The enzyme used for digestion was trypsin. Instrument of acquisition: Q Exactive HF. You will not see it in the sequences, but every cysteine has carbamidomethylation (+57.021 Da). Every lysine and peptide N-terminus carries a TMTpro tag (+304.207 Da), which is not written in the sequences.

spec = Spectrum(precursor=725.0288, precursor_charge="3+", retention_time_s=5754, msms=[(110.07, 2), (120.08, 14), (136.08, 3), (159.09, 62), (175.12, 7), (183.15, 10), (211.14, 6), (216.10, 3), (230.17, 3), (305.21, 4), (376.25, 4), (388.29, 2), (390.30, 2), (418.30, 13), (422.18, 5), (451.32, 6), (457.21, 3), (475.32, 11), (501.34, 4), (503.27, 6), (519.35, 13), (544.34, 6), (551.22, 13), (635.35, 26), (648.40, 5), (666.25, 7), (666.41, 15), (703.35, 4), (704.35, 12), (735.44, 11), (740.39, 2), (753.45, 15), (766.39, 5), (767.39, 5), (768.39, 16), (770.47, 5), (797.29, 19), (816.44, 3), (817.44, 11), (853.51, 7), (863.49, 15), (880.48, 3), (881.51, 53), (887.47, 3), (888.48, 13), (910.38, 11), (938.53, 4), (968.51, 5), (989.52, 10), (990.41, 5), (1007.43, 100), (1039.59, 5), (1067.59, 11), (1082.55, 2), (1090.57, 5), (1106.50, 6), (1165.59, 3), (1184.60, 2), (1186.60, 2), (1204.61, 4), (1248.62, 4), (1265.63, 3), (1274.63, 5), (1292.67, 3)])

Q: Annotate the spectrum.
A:
175.12,y1
422.18,y3
551.22,y4
666.25,y5
797.29,y6
910.38,y7
1007.43,y8
1106.50,y9
418.30,b1
519.35,b2
666.41,b3
753.45,b4
881.51,b5
1067.59,b6
990.41,y8-NH3
501.34,b2-H2O
648.40,b3-H2O
735.44,b4-H2O
863.49,b5-H2O
390.30,a1
853.51,a5
1039.59,a6
183.15,internal PL-CO
211.14,internal PL
216.10,internal SQ
457.21,internal PLMD
120.08,imm F
159.09,imm W
305.21,whole tag

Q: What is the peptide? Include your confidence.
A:
1) ITFSQWVPLMDESCR	99%
Probably mixed in: AVCMLSNTTAIAEAWAR, 3+, precursor 723.71. Ions: b2 475.32, y4 503.27, b3 635.35, y6 703.35, b4 766.39, y7 816.44, y8 887.47